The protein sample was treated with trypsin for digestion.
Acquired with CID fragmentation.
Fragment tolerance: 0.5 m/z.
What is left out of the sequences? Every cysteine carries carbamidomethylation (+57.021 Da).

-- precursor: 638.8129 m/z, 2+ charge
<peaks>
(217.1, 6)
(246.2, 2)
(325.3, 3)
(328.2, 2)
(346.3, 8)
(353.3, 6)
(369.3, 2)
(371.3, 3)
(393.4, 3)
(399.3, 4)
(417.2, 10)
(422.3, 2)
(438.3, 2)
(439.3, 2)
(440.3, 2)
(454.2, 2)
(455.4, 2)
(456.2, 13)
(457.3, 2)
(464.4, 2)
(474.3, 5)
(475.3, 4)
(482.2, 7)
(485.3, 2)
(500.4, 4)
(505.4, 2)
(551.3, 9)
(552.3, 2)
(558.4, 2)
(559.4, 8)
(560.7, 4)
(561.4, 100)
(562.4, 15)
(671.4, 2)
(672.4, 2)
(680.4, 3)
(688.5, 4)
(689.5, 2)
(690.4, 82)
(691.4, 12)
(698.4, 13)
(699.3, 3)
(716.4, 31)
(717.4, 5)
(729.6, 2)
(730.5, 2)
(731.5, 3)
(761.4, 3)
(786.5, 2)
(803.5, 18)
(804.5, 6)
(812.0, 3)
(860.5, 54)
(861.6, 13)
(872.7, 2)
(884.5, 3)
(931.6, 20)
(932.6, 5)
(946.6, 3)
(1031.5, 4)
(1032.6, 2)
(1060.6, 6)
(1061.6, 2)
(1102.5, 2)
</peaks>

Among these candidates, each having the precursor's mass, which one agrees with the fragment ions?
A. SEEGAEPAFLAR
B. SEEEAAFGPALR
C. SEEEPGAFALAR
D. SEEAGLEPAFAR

Choose D, SEEAGLEPAFAR.

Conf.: very high
Peak annotations: 217.1 is b2, 246.2 is y2, 328.2 is b3-H2O, 346.3 is b3, 393.4 is y3, 399.3 is b4-H2O, 417.2 is b4, 456.2 is b5-H2O, 457.3 is b5-H2O iso1, 464.4 is y4, 474.3 is b5, 561.4 is y5, 562.4 is y5 iso1, 672.4 is y6-H2O, 690.4 is y6, 691.4 is y6 iso1, 698.4 is b7-H2O, 699.3 is b7-H2O iso1, 716.4 is b7, 717.4 is b7 iso1, 786.5 is y7-NH3, 803.5 is y7, 804.5 is y7 iso1, 860.5 is y8, 861.6 is y8 iso1, 884.5 is b9, 931.6 is y9, 932.6 is y9 iso1, 1031.5 is b10, 1032.6 is b10 iso1, 1060.6 is y10, 1061.6 is y10 iso1, 1102.5 is b11